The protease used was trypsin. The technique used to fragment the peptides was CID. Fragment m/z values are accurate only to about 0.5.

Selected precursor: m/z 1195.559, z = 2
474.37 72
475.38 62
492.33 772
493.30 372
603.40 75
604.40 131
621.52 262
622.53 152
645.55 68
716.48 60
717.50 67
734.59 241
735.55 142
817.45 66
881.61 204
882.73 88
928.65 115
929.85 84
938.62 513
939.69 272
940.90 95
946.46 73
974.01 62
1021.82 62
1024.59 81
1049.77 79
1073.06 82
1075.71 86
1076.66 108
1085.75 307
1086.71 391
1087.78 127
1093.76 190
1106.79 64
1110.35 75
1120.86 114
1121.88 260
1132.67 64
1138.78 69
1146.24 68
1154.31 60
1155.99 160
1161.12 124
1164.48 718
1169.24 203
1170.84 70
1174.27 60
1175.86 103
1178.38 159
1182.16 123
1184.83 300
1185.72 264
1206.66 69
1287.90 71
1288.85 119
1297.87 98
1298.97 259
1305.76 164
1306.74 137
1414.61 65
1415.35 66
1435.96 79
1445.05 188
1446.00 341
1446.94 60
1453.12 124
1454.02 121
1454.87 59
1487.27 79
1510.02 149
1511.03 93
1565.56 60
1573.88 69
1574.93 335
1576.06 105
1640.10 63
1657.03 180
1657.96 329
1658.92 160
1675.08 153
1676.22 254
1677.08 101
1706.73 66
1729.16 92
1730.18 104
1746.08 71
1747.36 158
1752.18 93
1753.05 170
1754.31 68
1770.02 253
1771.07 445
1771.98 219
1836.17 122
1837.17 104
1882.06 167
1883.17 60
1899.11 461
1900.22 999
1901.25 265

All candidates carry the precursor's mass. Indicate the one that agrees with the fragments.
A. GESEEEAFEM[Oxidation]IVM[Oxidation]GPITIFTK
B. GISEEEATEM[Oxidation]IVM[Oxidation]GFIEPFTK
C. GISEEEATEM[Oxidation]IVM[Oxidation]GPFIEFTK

B, that is, GISEEEATEM[Oxidation]IVM[Oxidation]GFIEPFTK.

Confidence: 0.99
Fragment ions:
y4-18 474.37
y4 492.33
y5-18 603.40
y5 621.52
b6 645.55
b7 716.48
y6-17 717.50
y6 734.59
y6 M+1 735.55
b8 817.45
y7 881.61
y7 M+1 882.73
b9-18 928.65
y8 938.62
y8 M+1 939.69
b9 946.46
y9 1085.75
y10 1184.83
y10 M+1 1185.72
b11 1206.66
b12-18 1287.90
y11 1297.87
b12 1305.76
b12 M+1 1306.74
y13 1573.88
b15 or y14-18 1657.03
y14-17 1657.96
y14-17 M+1 1658.92
y14 1675.08
y15 1746.08
b16 1770.02
b17 1899.11